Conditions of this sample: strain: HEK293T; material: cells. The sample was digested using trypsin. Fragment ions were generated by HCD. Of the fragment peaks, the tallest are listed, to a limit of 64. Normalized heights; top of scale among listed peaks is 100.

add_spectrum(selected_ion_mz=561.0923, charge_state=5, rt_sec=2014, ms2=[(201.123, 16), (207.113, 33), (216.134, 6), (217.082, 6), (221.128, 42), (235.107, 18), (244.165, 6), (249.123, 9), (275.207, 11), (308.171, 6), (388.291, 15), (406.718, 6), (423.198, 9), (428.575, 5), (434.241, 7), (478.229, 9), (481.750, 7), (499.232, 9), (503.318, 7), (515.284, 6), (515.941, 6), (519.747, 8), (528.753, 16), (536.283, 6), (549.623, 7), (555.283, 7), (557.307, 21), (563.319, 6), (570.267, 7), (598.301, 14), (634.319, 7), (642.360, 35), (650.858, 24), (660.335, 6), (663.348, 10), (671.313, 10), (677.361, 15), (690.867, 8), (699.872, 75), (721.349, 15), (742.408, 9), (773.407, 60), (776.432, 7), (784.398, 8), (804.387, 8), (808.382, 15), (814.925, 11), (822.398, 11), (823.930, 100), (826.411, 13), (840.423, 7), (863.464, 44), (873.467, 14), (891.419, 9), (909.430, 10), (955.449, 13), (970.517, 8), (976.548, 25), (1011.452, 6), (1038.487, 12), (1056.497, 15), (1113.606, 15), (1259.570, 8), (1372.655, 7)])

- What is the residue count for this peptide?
  24 amino acid residues.

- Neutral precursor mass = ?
  Result 2800.425 Da; calc: (m/z − 1.00728) × 5.

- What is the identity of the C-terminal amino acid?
  Lysine [K].

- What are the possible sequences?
  FSSKLNYDTVTFDGLHISLC[+57.0215]DLKK, probability 0.99

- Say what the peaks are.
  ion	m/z
y_2	275.207
y_3	388.291
y_4	503.318
y_5	663.348
y_6	776.432
y_7	863.464
y_8	976.548
y_9	1113.606
y_9++	557.307
y_11++	642.360
y_11+++	428.575
y_12++	699.872
y_13++	773.407
y_13+++	515.941
y_14++	823.930
y_14+++	549.623
y_15++	873.467
b_2	235.107
b_5	563.319
b_6	677.361
b_7	840.423
b_8	955.449
b_8++	478.229
b_9	1056.497
b_9++	528.753
y_12-H2O++	690.867
y_14-H2O++	814.925
b_6-NH3	660.335
b_9-H2O	1038.487
b_9-H2O++	519.747
a_2	207.113
int. TV	201.123
int. SK	216.134
int. DT	217.082
int. TF-CO	221.128
int. TF	249.123
int. GLH	308.171
int. DGLH	423.198